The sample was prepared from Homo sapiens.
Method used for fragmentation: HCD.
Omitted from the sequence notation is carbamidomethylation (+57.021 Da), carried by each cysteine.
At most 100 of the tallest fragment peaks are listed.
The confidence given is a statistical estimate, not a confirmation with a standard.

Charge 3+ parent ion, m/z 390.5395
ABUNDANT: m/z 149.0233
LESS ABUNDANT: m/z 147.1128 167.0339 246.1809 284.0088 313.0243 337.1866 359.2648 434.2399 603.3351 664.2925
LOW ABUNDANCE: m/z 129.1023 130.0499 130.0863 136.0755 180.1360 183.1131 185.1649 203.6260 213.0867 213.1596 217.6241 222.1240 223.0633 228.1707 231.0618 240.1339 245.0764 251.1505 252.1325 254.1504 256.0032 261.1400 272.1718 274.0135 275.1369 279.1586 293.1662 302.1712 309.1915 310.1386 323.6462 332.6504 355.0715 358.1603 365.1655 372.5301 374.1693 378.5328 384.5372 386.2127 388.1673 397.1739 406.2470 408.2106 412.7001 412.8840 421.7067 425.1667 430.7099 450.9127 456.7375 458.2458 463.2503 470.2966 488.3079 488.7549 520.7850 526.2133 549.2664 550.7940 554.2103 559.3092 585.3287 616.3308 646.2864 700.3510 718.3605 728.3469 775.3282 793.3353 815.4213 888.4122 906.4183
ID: EKPPDDELVK [confident, 99%]
Formula: C51H84N12O19 | Bond coverage: 9 of 9 | Protein match: Protocadherin alpha-4 (PCDHA4, Q9UN74) | Position in protein: 181-190 | Protein's organism: Homo sapiens | Stretches of unproven order: none
Ion assignments: 359.2648 -> y3 | 337.1866 -> b3-18 | 147.1128 -> y1 | 603.3351 -> y5 | 246.1809 -> y2 | 664.2925 -> b6-18 | 434.2399 -> b4-18 | 129.1023 -> y1-18 | 549.2664 -> b5-18 | 488.3079 -> y4 | 240.1339 -> b2-18 | 793.3353 -> b7-18 | 275.1369 -> b5-18^2+ | 130.0863 -> y1-17 | 718.3605 -> y6 | 310.1386 -> int. PPD | 456.7375 -> y8^2+ | 470.2966 -> y4-18 | 332.6504 -> b6-18^2+ | 425.1667 -> int. PPDD | 245.0764 -> int. DE | 213.0867 -> int. PD | 358.1603 -> int. DEL | 585.3287 -> y5-18 | 293.1662 -> y5-18^2+ | 180.1360 -> y3^2+ | 906.4183 -> b8-18 | 384.5372 -> parent-18^3+ | 520.7850 -> y9^2+ | 397.1739 -> b7-18^2+ | 554.2103 -> int. PPDDE | 228.1707 -> y2-18 | 700.3510 -> y6-18 | 302.1712 -> y5^2+ | 185.1649 -> int. LV-28 | 815.4213 -> y7 | 217.6241 -> b4-18^2+ | 231.0618 -> int. DD | 213.1596 -> int. LV | 408.2106 -> y7^2+